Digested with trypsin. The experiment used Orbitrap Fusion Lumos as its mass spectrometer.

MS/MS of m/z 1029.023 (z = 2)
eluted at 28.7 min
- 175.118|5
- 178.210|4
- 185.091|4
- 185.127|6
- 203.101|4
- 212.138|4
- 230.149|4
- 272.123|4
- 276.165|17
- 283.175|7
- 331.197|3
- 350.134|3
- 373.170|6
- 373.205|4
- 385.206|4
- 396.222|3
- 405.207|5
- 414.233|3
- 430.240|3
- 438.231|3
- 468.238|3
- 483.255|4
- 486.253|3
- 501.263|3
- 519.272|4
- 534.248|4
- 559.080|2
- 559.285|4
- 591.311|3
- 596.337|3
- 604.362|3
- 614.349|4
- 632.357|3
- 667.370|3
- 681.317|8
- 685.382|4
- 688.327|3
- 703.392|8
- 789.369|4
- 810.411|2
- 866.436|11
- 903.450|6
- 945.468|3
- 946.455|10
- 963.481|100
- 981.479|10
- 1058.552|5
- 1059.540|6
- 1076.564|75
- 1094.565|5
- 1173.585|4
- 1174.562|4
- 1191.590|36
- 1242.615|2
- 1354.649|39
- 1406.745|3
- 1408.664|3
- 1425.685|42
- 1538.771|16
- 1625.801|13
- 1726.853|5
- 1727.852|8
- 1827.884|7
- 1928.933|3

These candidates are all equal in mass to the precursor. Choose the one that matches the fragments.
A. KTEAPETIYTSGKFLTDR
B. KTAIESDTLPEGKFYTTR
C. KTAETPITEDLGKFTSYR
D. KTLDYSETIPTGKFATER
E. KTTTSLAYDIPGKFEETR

E; KTTTSLAYDIPGKFEETR.

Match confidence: 0.99
Peak annotations:
175.118: y1
276.165: y2
405.207: y3
534.248: y4
681.317: y5
866.436: y7
963.481: y8
1076.564: y9
1191.590: y10
1354.649: y11
1425.685: y12
1538.771: y13
1625.801: y14
1726.853: y15
1827.884: y16
1928.933: y17
230.149: b2
331.197: b3
519.272: b5
632.357: b6
703.392: b7
981.479: b9
1094.565: b10
945.468: y8-H2O
946.455: y8-NH3
1058.552: y9-H2O
1059.540: y9-NH3
1173.585: y10-H2O
1174.562: y10-NH3
1408.664: y12-NH3
212.138: b2-H2O
414.233: b4-H2O
501.263: b5-H2O
614.349: b6-H2O
685.382: b7-H2O
604.362: a6
185.091: internal-TT-H2O
185.127: internal-LA
203.101: internal-TT
283.175: internal-PGK
350.134: internal-AYD
373.205: internal-TSLA
430.240: internal-PGKF
559.285: internal-PGKFE
688.327: internal-PGKFEE
1727.852: y15 isotope